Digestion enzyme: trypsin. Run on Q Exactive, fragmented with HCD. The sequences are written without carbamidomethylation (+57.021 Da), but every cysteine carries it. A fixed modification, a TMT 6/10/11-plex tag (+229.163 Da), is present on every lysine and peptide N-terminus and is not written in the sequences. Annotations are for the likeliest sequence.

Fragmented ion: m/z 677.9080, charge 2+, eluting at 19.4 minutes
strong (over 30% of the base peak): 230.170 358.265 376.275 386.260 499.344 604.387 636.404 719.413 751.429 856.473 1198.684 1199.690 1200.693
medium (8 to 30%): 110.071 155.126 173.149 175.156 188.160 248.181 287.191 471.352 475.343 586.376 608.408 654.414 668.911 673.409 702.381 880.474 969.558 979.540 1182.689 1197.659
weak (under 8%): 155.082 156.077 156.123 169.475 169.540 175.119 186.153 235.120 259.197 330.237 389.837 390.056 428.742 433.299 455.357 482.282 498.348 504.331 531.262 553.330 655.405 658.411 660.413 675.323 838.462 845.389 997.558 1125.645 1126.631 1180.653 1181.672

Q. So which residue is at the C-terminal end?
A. That is lysine (K).

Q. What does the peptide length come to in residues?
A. Residues: 8.

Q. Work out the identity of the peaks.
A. 376.28 is y1, 475.34 is y2, 604.39 is y3, 719.41 is y4, 856.47 is y5, 428.74 is y5^2, 969.56 is y6, 287.19 is b1, 386.26 is b2, 499.34 is b3, 636.40 is b4, 751.43 is b5, 880.47 is b6, 979.54 is b7, 586.38 is y3-H2O, 702.38 is y4-NH3, 838.46 is y5-H2O, 259.20 is a1, 358.27 is a2, 471.35 is a3, 608.41 is a4, 110.07 is imm H, 230.17 is cleaved tag

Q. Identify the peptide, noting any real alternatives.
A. GVLHN[Deamidated]EVK (very high, 99%)

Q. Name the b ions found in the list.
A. b1, b2, b3, b4, b5, b6 and b7.

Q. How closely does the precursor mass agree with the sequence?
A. Error -0.6 ppm vs. calculated m/z 677.9084.